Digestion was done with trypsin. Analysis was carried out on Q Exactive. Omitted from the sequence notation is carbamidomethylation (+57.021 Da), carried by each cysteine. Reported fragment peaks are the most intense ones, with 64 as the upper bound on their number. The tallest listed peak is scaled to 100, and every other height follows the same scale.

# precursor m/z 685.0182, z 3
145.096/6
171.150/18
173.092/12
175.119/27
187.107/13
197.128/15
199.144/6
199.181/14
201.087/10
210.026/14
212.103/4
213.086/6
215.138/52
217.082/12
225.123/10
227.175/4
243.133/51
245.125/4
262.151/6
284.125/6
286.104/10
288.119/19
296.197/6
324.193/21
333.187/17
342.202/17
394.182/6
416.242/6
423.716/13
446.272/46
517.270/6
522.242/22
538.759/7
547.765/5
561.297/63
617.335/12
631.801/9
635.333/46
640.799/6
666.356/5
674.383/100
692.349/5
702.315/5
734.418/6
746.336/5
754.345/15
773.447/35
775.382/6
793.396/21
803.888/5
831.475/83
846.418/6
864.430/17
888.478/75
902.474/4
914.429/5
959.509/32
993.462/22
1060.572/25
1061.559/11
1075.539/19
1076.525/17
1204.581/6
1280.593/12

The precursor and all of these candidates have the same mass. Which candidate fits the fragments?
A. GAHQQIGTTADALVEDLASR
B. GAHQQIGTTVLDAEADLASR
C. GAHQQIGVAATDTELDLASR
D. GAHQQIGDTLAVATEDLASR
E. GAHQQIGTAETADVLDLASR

It is E, GAHQQIGTAETADVLDLASR. Matched b and y ions: 10 for A, 10 for B, 10 for C, 9 for D and 20 for E.

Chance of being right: 0.99
Fragment matches: {"internal-TA-CO": 145.096, "internal-TA": 173.092, "y1": 175.119, "internal-AE": 201.087, "y2-NH3": 245.125, "y2": 262.151, "internal-TAD": 288.119, "y3": 333.187, "internal-LDL": 342.202, "b4": 394.182, "b9-H2O(2+)": 423.716, "y4": 446.272, "b5": 522.242, "b11-H2O(2+)": 538.759, "b11(2+)": 547.765, "y5": 561.297, "b13-H2O(2+)": 631.801, "b6": 635.333, "b13(2+)": 640.799, "y6": 674.383, "b7": 692.349, "y7": 773.447, "b8-H2O": 775.382, "b8": 793.396, "b9-H2O": 846.418, "b9": 864.430, "y8": 888.478, "y9": 959.509, "b10": 993.462, "y10": 1060.572, "b11-H2O": 1076.525, "b13": 1280.593}